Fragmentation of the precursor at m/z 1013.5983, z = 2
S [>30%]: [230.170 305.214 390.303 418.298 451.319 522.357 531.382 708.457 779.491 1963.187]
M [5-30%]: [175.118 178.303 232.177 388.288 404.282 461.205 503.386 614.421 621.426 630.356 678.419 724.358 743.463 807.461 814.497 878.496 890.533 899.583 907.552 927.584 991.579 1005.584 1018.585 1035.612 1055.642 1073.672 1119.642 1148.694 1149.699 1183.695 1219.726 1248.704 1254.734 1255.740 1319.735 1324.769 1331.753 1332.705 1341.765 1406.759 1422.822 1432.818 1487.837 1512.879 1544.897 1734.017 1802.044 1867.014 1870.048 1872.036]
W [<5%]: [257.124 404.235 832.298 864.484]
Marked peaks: 451.319 -> y1; 522.357 -> y2; 621.426 -> y3; 708.457 -> y4; 779.491 -> y5; 907.552 -> y6; 1035.612 -> y7; 1148.694 -> y8; 1219.726 -> y9; 418.298 -> b1; 531.382 -> b2; 678.419 -> b3; 807.461 -> b4; 878.496 -> b5; 991.579 -> b6; 1119.642 -> b7; 890.533 -> y6-17; 1018.585 -> y7-17; 1331.753 -> y10-17; 1544.897 -> y12-64; 614.421 -> b3-64; 743.463 -> b4-64; 814.497 -> b5-64; 927.584 -> b6-64; 1055.642 -> b7-64; 1183.695 -> b8-64; 1254.734 -> b9-64; 1341.765 -> b10-64; 390.303 -> a1; 503.386 -> a2; 257.124 -> QQ internal; 461.205 -> IM[Oxidation]EA internal; 305.214 -> tag ion
Proposed peptide: [TMTpro]-IIM[Oxidation]EAIQQASVAK[TMTpro] (99%)
PTMs: a TMTpro tag on the N-terminus, oxidation on M3 and a TMTpro tag on K13
Calculated mass: 2025.1789 Da
Intensity explained: 69%
Backbone bonds with an ion: 12 of 12
From protein: Polyribonucleotide nucleotidyltransferase 1, mitochondrial (Pnpt1, Q8K1R3)
Species: Mus musculus
Measured neutral mass: 2025.182 Da
Stretches of unproven order: none

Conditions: Sample organism: Mus musculus. The sample: strain: C57BL/6J; genotype: wild type; mixed in run: ages 6, 15, 24 and 30 months. The peptides result from digestion with trypsin. MS instrument: Orbitrap Fusion Lumos.